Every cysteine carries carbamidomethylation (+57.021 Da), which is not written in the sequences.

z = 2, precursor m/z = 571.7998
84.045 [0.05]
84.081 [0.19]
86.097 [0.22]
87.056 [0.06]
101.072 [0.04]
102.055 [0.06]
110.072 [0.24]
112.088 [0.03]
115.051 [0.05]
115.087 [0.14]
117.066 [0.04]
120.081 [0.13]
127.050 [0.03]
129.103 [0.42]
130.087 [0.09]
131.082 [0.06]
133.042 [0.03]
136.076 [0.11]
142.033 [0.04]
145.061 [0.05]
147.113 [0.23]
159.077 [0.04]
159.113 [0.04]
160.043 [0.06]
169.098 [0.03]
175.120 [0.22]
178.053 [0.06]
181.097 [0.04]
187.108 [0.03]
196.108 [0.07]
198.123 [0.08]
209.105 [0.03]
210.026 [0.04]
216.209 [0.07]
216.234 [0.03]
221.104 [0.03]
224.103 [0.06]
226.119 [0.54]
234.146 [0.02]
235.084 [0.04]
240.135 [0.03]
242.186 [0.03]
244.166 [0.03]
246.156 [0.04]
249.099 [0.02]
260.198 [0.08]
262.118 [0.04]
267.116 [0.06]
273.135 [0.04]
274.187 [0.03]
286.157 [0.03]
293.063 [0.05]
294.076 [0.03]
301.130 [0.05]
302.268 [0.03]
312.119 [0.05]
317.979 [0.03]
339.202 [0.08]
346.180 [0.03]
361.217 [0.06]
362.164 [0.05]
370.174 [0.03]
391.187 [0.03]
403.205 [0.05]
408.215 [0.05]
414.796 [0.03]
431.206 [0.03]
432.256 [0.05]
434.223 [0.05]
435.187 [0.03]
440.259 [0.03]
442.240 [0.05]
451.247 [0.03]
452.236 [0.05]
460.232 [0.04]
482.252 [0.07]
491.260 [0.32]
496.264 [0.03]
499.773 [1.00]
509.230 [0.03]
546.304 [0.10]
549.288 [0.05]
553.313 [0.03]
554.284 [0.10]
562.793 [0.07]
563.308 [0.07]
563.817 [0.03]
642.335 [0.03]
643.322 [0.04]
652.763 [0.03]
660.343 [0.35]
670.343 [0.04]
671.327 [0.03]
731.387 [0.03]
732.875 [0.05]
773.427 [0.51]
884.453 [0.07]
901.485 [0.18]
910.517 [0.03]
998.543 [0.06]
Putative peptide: GSPQLNNASVR
Estimated confidence: 99%
Alternatives: none found
Calculated mass: 1141.5840 Da
Precursor mass error: +0.9 ppm
Species: Ectocarpus siliculosus
Measured neutral mass: 1141.585 Da
Order taken from the database: G1-S2
Annotated peaks: 499.773 is y9++; 226.119 is internal PQ; 773.427 is y7; 660.343 is y6; 491.260 is y9-NH3++; 175.120 is y1; 86.097 is immonium L/I; 901.485 is y8; 546.304 is y5; 198.123 is internal PQ-CO; 339.202 is internal PQL; 562.793 is prec-H2O++; 884.453 is y8-NH3; 131.082 is internal AS-CO; 87.056 is immonium N; 224.103 is b3-H2O; 998.543 is y9; 361.217 is y3; 442.240 is y8-H2O++; 145.061 is b2; 432.256 is y4; 84.045 is immonium Q-NH3; 117.066 is a2; 159.113 is internal SV-CO; 159.077 is internal AS; 101.072 is immonium Q; 643.322 is y6-NH3; 274.187 is y2; 187.108 is internal SV; 451.247 is y8++; 370.174 is b4; 112.088 is immonium R-NH3; 642.335 is y6-H2O; 169.098 is internal SV-H2O; 127.050 is b2-H2O

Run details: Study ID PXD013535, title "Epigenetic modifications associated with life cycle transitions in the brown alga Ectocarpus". Species of origin: Ectocarpus siliculosus. Sample conditions: strain: Ec32; material: histones from isolated nuclei; extract: acid-extracted histones, SDS-PAGE gel band, protease digest. Proteins were cut into peptides with trypsin. Spectra from Q Exactive HF-X, fragmentation method HCD.